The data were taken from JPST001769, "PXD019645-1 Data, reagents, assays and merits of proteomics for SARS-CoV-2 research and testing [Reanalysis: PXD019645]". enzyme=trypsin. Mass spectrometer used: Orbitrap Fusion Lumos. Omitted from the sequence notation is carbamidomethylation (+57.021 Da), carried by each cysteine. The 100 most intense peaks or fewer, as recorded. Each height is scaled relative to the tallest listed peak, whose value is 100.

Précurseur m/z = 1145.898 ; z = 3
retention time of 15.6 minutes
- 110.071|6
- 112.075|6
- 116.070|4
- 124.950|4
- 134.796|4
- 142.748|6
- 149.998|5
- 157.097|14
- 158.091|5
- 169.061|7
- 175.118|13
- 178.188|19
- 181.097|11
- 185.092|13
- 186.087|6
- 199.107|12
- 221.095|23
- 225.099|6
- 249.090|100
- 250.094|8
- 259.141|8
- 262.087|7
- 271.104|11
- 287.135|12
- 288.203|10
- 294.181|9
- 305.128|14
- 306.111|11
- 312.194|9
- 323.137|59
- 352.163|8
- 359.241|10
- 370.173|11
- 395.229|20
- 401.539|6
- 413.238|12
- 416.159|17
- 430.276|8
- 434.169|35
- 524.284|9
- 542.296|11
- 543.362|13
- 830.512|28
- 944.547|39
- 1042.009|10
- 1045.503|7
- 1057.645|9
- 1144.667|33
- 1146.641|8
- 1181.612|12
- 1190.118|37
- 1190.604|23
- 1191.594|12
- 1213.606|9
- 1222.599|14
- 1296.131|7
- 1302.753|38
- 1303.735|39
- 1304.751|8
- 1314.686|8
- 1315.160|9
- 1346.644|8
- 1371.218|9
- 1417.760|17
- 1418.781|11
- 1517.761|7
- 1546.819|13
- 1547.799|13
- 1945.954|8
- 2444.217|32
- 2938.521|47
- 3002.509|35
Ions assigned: 175.118 = y1 +R | 288.203 = y2 +L | 359.241 = y3 +A | 430.276 = y4 +A | 543.362 = y5 +L | 830.512 = y8 +SSI | 944.547 = y9 +N | 1057.645 = y10 +L | 1302.753 = y13 +GTS | 1417.760 = y14 +D | 1546.819 = y15 +E | 3002.509 = y28 | 249.090 = b2 +M[Oxidation]T | 306.111 = b3 +G | 434.169 = b4 +Q | 158.091 = y1-17 | 1213.606 = y23-17^2 | 2938.521 = y28-64 | 185.092 = b2-64 | 370.173 = b4-64 | 416.159 = b4-18 | 221.095 = a2 | 181.097 = int. PT-18 | 186.087 = int. GQ | 199.107 = int. PT | 225.099 = int. SH | 287.135 = int. TGQ | 413.238 = int. PTIT | 110.071 = imm. H | 250.094 = b2 isotope
Peptide call: M[Oxidation]TGQPTITFPISHSM[Oxidation]LDEDGTSLNSSILAALR - strong, 90%
PTMs: oxidation on M1 and oxidation on M15
Molecular formula: C146H239N39O52S2
Intensity explained: 51%
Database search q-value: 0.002
Precursor neutral mass: 3434.672 Da